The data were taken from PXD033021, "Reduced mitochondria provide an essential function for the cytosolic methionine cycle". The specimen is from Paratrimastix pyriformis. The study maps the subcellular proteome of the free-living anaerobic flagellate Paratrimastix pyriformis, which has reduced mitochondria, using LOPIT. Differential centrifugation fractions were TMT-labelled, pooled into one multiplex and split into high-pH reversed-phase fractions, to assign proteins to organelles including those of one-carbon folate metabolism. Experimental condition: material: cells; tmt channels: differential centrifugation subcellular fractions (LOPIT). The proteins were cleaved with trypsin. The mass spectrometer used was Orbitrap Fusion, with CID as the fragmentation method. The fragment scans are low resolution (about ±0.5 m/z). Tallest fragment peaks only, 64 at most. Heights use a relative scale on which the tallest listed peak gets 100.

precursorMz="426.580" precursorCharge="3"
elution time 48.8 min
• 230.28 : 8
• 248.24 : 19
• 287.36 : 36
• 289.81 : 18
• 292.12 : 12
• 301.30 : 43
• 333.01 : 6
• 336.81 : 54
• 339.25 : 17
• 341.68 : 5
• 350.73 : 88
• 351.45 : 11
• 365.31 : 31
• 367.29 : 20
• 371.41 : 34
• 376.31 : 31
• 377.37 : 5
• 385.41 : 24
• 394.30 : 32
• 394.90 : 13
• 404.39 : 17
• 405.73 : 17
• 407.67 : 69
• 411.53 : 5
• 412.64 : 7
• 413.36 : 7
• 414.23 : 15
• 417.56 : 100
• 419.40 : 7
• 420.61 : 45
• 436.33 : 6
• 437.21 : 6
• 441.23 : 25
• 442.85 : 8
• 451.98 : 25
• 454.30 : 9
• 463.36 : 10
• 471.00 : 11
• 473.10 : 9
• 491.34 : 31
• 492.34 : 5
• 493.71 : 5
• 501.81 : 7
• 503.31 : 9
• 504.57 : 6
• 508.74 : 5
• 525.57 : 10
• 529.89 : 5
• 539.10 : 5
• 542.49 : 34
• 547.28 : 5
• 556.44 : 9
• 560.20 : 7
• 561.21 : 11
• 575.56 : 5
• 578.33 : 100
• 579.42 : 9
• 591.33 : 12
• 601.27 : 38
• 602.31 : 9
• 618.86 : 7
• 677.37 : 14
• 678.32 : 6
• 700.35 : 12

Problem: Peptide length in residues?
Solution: It contains 7 residues.

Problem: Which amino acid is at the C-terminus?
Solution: Residue: lysine (K).

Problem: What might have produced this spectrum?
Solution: [+229.1629]-HSFVSDK[+229.1629] [confident]

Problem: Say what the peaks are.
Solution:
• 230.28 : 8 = ?
• 248.24 : 19 = ?
• 287.36 : 36 = ?
• 289.81 : 18 = y_3(2+)
• 292.12 : 12 = ?
• 301.30 : 43 = b_3(2+)
• 333.01 : 6 = ?
• 336.81 : 54 = ?
• 339.25 : 17 = a_1 or y_4(2+)
• 341.68 : 5 = ?
• 350.73 : 88 = b_4(2+)
• 351.45 : 11 = ?
• 365.31 : 31 = ?
• 367.29 : 20 = b_1
• 371.41 : 34 = ?
• 376.31 : 31 = y_1
• 377.37 : 5 = y_1 M+1
• 385.41 : 24 = b_5-18(2+)
• 394.30 : 32 = b_5(2+)
• 394.90 : 13 = ?
• 404.39 : 17 = ?
• 405.73 : 17 = ?
• 407.67 : 69 = ?
• 411.53 : 5 = ?
• 412.64 : 7 = ?
• 413.36 : 7 = ?
• 414.23 : 15 = ?
• 417.56 : 100 = ?
• 419.40 : 7 = ?
• 420.61 : 45 = prec-18(3+)
• 436.33 : 6 = b_2-18
• 437.21 : 6 = ?
• 441.23 : 25 = ?
• 442.85 : 8 = b_6-18(2+)
• 451.98 : 25 = b_6(2+)
• 454.30 : 9 = b_2
• 463.36 : 10 = ?
• 471.00 : 11 = ?
• 473.10 : 9 = ?
• 491.34 : 31 = y_2
• 492.34 : 5 = y_2 M+1
• 493.71 : 5 = ?
• 501.81 : 7 = ?
• 503.31 : 9 = ?
• 504.57 : 6 = ?
• 508.74 : 5 = ?
• 525.57 : 10 = ?
• 529.89 : 5 = ?
• 539.10 : 5 = ?
• 542.49 : 34 = ?
• 547.28 : 5 = ?
• 556.44 : 9 = ?
• 560.20 : 7 = ?
• 561.21 : 11 = ?
• 575.56 : 5 = ?
• 578.33 : 100 = y_3
• 579.42 : 9 = y_3 M+1
• 591.33 : 12 = ?
• 601.27 : 38 = b_3
• 602.31 : 9 = b_3 M+1
• 618.86 : 7 = ?
• 677.37 : 14 = y_4
• 678.32 : 6 = y_4 M+1
• 700.35 : 12 = b_4